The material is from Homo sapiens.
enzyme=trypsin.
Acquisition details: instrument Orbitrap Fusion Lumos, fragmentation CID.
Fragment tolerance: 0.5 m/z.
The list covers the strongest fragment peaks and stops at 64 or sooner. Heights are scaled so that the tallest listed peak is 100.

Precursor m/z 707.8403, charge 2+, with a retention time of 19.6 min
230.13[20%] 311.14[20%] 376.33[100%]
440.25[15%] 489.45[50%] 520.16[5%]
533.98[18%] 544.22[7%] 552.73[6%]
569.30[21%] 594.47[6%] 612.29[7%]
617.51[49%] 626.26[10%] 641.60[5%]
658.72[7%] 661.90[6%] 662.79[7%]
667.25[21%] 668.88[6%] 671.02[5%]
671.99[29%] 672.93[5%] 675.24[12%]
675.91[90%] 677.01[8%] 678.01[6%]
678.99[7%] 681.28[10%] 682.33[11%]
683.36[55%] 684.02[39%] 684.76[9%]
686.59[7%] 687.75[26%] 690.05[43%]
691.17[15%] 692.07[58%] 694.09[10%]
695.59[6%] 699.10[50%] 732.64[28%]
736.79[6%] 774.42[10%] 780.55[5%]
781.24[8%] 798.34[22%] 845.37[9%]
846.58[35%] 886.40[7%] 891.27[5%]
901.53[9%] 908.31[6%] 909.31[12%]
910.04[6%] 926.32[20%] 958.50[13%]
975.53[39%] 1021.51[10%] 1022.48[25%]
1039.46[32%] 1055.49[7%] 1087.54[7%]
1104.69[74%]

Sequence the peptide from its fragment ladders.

Taking the precursor at m/z 707.8403 with its charge of 2+, we get a neutral mass of 1413.666 Da.

Take water plus a proton (19.018) as the start and read the y series from the C-terminus:
y1 376.33: +357.31 = K(+229.16)
y2 489.45: +113.12 = L/I
y3 617.51: +128.06 = Q
y4 732.64: +115.13 = D
y5 846.58: +113.94 = N
y6 975.53: +128.95 = E
y7 1104.69: +129.16 = E
Difference between MH+ and the last y ion: 309.98 = a gap (could be F + Y, or M(+15.99) + Y, in either order)

Beginning at a proton (1.007), read the b ions from the N-terminus:
b2 311.14: +310.13 = a gap (could be F + Y, or M(+15.99) + Y, in either order)
b3 440.25: +129.11 = E
b4 569.30: +129.05 = E
b5 683.36: +114.06 = N
b6 798.34: +114.98 = D
b7 926.32: +127.98 = Q
b8 1039.46: +113.14 = L/I
Spacing between the final b ion and MH+ minus water: 357.20 = K(+229.16)

Partial sequence: {310.13}EENDQLK(tmt). Read L as L or I.

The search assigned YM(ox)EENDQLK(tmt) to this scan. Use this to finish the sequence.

310.13: YM(ox), 310.099 by calculation
The peptide's calculated mass is 1413.665 Da.

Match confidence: confident
Identified fragments: 376.33 is y1+ +K(tmt); 489.45 is y2+ +L; 617.51 is y3+ +Q; 732.64 is y4+ +D; 846.58 is y5+ +N; 975.53 is y6+ +E; 1104.69 is y7+ +E; 311.14 is b2+ +YM(ox); 440.25 is b3+ +E; 569.30 is b4+ +E; 683.36 is b5+ +N; 798.34 is b6+ +D; 926.32 is b7+ +Q; 1039.46 is b8+ +L; 958.50 is y6-NH3+; 1087.54 is y7-NH3+; 781.24 is b6-NH3+; 908.31 is b7-H2O+; 909.31 is b7-NH3+; 1021.51 is b8-H2O+; 1022.48 is b8-NH3+; 699.10 is prec-H2O++